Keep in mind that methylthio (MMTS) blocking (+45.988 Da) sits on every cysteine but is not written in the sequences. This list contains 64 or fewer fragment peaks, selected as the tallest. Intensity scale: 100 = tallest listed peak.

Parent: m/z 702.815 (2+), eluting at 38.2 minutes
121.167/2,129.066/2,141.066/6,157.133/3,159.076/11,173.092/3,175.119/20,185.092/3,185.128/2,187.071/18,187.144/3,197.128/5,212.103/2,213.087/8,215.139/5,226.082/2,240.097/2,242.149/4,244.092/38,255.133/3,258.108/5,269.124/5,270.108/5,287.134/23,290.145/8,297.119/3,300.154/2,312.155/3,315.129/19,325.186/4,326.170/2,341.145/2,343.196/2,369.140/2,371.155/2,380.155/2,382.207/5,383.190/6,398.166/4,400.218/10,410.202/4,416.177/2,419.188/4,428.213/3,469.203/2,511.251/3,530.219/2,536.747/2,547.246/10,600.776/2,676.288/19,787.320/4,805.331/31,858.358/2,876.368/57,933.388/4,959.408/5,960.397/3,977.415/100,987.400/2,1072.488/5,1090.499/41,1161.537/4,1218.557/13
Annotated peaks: 175.119 [y1 +R], 290.145 [y2 +D], 419.188 [y3 +E], 547.246 [y4 +Q], 676.288 [y5 +E], 805.331 [y6 +E], 876.368 [y7 +A], 977.415 [y8 +T], 1090.499 [y9 +L], 1161.537 [y10 +A], 1218.557 [y11 +G], 187.071 [b2 +GE], 244.092 [b3 +G], 315.129 [b4 +A], 428.213 [b5 +L], 530.219 [y4-NH3], 787.320 [y6-H2O], 858.358 [y7-H2O], 959.408 [y8-H2O], 960.397 [y8-NH3], 1072.488 [y9-H2O], 536.747 [y9-H2O²⁺], 600.776 [y11-H2O²⁺], 226.082 [b3-H2O], 297.119 [b4-H2O], 410.202 [b5-H2O], 511.251 [b6-H2O], 159.076 [a2], 287.134 [a4], 400.218 [a5], 129.066 [int GA], 157.133 [int AL-CO], 173.092 [int TA], 185.128 [int AL], 187.144 [int LT-CO], 197.128 [int LT-H2O], 215.139 [int LT], 240.097 [int EQ-H2O], 242.149 [int GAL], 258.108 [int EQ], 343.196 [int GALT]
Proposed sequence: GEGALTAEEQEDR
Conf.: 0.99
Modified residues: none | Chemical formula: C55H89N17O26 | Measured neutral mass: 1403.615 Da

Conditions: The sample originates from Marchantia polymorpha. The proteins underwent trypsin digestion. Fragmentation by HCD; spectra measured on Orbitrap Exploris 480.